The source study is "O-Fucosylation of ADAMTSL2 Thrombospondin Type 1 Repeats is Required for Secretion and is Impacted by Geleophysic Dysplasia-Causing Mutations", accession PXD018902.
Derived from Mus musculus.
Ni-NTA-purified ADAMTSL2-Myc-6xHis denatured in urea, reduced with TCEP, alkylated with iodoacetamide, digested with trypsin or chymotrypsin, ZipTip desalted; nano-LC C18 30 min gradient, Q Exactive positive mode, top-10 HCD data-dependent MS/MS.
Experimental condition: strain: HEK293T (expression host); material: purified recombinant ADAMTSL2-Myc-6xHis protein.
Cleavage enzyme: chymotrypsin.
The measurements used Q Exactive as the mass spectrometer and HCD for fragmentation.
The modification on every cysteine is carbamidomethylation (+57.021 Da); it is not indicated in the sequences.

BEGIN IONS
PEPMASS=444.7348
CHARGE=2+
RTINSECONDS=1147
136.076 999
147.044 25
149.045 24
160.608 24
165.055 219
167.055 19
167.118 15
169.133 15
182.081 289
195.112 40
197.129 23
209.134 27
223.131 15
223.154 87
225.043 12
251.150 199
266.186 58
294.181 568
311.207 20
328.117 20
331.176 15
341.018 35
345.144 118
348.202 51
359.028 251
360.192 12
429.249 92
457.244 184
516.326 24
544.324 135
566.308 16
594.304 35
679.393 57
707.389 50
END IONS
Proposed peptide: HLPPVYY
Match confidence: very strong
Alternatives: none found
Molecular formula: C45H61N9O10; Precursor error: +1.0 ppm; Explained intensity: 76%; Bonds covered: 5 of 6; Order not shown by the fragments: H1-L2
Matched peaks: y1 +Y = 182.081 | y2 +Y = 345.144 | b2 +HL = 251.150 | b3 +P = 348.202 | b4^2 +P = 223.131 | b5 +V = 544.324 | b6 +Y = 707.389 | a2 = 223.154 | a5 = 516.326 | a6 = 679.393 | int PP-CO = 167.118 | int PV-CO = 169.133 | int PP = 195.112 | int PV = 197.129 | int PPV = 294.181 | int PVY = 360.192 | int PPVY = 457.244 | immonium Y = 136.076